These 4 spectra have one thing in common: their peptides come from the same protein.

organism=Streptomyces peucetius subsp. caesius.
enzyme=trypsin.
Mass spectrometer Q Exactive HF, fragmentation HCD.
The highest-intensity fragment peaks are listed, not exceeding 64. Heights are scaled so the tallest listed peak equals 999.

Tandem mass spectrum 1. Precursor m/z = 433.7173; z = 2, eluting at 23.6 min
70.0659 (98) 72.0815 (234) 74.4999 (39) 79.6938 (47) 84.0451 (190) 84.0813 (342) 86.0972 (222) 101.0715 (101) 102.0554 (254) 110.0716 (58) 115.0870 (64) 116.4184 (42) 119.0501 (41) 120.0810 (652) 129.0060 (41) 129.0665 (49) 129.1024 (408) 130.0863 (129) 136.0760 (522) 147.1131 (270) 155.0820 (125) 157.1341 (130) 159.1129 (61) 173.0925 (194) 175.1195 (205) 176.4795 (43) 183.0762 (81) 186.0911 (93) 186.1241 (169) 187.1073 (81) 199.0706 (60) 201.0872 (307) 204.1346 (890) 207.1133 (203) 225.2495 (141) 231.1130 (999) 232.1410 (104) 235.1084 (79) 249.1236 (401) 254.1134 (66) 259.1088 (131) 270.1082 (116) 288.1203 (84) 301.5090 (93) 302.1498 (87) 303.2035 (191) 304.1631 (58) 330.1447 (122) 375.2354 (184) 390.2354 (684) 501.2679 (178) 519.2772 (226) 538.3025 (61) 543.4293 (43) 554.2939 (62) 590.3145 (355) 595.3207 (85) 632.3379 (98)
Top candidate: EFAESVGK
Confidence in the match: 0.99
Annotation:
72.0815 → imm V
84.0451 → imm E-18
84.0813 → imm K-17
102.0554 → a1
120.0810 → imm F
129.1024 → y1-18
130.0863 → y1-17
147.1131 → y1
173.0925 → int. AE-28
183.0762 → int. AE-18
186.1241 → y2-18
187.1073 → y2-17
201.0872 → int. AE
204.1346 → y2
249.1236 → a2
259.1088 → b2-18
270.1082 → int. AES-18
288.1203 → int. AES
303.2035 → y3
330.1447 → b3-18
390.2354 → y4
501.2679 → y5-18
519.2772 → y5
590.3145 → y6

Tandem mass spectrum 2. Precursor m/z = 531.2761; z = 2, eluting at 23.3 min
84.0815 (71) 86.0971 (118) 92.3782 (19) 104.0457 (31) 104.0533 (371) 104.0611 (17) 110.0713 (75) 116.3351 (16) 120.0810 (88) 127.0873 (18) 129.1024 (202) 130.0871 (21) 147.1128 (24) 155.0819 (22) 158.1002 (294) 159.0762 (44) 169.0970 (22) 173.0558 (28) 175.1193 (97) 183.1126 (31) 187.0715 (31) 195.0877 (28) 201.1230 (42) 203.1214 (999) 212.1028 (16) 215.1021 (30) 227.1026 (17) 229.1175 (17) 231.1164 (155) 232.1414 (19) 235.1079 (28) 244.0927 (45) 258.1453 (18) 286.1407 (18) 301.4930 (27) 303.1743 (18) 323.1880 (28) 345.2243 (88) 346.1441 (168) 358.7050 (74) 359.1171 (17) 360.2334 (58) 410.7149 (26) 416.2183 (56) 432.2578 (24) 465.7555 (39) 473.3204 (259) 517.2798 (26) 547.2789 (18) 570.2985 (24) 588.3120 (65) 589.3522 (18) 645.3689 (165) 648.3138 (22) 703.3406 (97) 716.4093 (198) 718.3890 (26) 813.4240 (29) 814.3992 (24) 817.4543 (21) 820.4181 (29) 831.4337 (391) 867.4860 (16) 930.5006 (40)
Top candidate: MVDAGDIGRK
Confidence in the match: 0.99
Annotation:
84.0815 → imm K-17
86.0971 → imm L/I
104.0533 → imm M
129.1024 → y1-18
130.0871 → y1-17
147.1128 → y1
159.0762 → int. DA-28
173.0558 → int. GD
187.0715 → int. DA
201.1230 → int. DI-28
203.1214 → a2
215.1021 → int. VD
229.1175 → int. DI
231.1164 → b2
244.0927 → int. DAG
286.1407 → int. VDA
323.1880 → y6(2+)
346.1441 → b3
358.7050 → y7(2+)
359.1171 → int. DAGD
360.2334 → y3
416.2183 → y8(2+)
465.7555 → y9(2+)
473.3204 → y4
645.3689 → y6
716.4093 → y7
813.4240 → y8-18
814.3992 → y8-17
831.4337 → y8
930.5006 → y9

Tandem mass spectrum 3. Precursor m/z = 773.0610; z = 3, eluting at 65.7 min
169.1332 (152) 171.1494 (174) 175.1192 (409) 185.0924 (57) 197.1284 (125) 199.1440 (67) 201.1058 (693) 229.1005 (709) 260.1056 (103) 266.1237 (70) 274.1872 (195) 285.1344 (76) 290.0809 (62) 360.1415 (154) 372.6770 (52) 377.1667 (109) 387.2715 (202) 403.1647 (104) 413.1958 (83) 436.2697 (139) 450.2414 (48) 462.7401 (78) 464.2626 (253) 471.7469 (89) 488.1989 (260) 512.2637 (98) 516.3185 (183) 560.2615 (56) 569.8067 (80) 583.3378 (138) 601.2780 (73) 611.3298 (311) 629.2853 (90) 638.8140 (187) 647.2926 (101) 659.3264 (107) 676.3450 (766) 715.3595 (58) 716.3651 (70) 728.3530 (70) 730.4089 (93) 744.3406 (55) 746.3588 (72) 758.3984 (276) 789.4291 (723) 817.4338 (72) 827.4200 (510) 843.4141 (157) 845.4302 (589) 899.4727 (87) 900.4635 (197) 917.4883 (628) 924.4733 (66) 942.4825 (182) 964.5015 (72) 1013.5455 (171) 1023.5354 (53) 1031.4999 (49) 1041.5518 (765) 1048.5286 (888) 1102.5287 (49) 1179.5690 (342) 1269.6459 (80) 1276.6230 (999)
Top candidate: VVGAHFFSPVPMMQLC(cam)ELVR
Confidence in the match: 0.99
Annotation:
169.1332 → int. PV-28
171.1494 → a2
175.1192 → y1
185.0924 → int. SP
197.1284 → int. PV
199.1440 → b2
201.1058 → int. PM-28
229.1005 → int. PM
260.1056 → int. MQ
266.1237 → int. GAH
274.1872 → y2
285.1344 → int. HF
290.0809 → int. C(cam)E
360.1415 → int. PMM
387.2715 → y3
403.1647 → int. LC(cam)E
413.1958 → int. GAHF
436.2697 → a5
450.2414 → y7-18(2+)
462.7401 → b9-18(2+)
464.2626 → b5
471.7469 → b9(2+)
488.1989 → int. PMMQ
516.3185 → y4
569.8067 → b11(2+)
583.3378 → a6
611.3298 → b6
638.8140 → y10(2+)
676.3450 → y5
730.4089 → a7
758.3984 → b7
789.4291 → y6
817.4338 → a8
827.4200 → b8-18
845.4302 → b8
899.4727 → y7-18
900.4635 → y7-17
917.4883 → y7
924.4733 → b9-18
942.4825 → b9
1023.5354 → b10-18
1031.4999 → y17(2+)
1041.5518 → b10
1048.5286 → y8
1179.5690 → y9
1269.6459 → b12
1276.6230 → y10

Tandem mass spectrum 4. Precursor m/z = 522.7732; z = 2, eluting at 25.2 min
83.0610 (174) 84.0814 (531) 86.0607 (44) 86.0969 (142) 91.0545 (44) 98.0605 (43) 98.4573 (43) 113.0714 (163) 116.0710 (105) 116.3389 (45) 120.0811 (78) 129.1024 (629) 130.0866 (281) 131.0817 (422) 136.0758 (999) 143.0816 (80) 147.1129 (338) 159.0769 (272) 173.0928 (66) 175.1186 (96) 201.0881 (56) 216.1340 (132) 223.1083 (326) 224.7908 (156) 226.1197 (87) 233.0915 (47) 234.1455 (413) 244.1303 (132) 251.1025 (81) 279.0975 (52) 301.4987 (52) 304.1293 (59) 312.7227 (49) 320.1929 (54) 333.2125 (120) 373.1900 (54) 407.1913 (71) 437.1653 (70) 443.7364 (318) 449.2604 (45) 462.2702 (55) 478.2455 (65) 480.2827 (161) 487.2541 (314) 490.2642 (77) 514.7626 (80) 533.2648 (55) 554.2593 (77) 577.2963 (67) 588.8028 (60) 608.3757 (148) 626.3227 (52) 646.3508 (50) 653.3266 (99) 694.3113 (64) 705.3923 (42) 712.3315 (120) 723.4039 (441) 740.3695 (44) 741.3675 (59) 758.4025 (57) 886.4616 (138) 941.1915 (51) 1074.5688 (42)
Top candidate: ASYDKFVSK
Confidence in the match: 0.99
Annotation:
84.0814 → imm K-17
120.0811 → imm F
129.1024 → y1-18
130.0866 → y1-17
131.0817 → a2
136.0758 → imm Y
147.1129 → y1
159.0769 → b2
216.1340 → y2-18
223.1083 → int. SY-28
233.0915 → int. SY-18
234.1455 → y2
244.1303 → int. DK
251.1025 → int. SY
279.0975 → int. YD
304.1293 → b3-18
333.2125 → y3
407.1913 → int. YDK
437.1653 → b4
443.7364 → y7(2+)
462.2702 → y4-18
478.2455 → y8-18(2+)
480.2827 → y4
487.2541 → y8(2+)
490.2642 → int. DKFV
554.2593 → int. YDKF
608.3757 → y5
694.3113 → b6-18
705.3923 → y6-18
712.3315 → b6
723.4039 → y6
886.4616 → y7

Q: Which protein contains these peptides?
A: 3-hydroxyacyl-CoA dehydrogenase family protein (OGH68_25120, A0ABY6IE16).

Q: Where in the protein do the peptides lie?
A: ASYDKFVSK (47-55), VVGAHFFSPVPMMQLCELVR (135-154), EFAESVGK (168-175), MVDAGDIGRK (265-274).

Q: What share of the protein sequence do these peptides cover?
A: They cover 47 of 282 residues (17%).